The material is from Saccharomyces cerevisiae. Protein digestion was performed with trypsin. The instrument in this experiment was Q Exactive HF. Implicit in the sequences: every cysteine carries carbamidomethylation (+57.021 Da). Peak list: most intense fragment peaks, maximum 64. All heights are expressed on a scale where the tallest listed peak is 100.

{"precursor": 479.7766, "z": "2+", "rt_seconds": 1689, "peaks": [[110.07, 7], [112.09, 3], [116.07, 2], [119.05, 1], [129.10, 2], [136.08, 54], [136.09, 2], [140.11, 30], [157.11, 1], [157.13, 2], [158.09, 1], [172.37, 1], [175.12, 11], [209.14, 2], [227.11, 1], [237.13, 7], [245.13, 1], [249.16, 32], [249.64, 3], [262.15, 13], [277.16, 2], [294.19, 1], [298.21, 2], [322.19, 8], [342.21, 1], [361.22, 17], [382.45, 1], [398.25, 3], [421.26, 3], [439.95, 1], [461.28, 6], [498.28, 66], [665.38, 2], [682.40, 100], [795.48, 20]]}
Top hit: YLK[Propionyl]HVSR [90%]
Molecular formula: C44H71N13O11
Calculated mass: 957.5396 Da
Precursor mass error: -1.0 ppm
Matched intensity: 89%
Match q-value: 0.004
Residues the ladder does not order: none
Explained peaks:
m/z 110.07: imm(H)
m/z 112.09: imm(R-NH3)
m/z 136.08: imm(Y)
m/z 157.11: y(1)-H2O
m/z 158.09: y(1)-NH3
m/z 175.12: y(1)
m/z 209.14: int HV-CO
m/z 237.13: int HV
m/z 245.13: y(2)-NH3
m/z 249.16: a(2)
m/z 249.64: y(4)++
m/z 262.15: y(2)
m/z 277.16: b(2)
m/z 298.21: int LK[Propionyl]
m/z 322.19: int K[Propionyl]H
m/z 361.22: y(3)
m/z 398.25: y(6)++
m/z 421.26: int K[Propionyl]HV
m/z 461.28: b(3)
m/z 498.28: y(4)
m/z 665.38: y(5)-NH3
m/z 682.40: y(5)
m/z 795.48: y(6)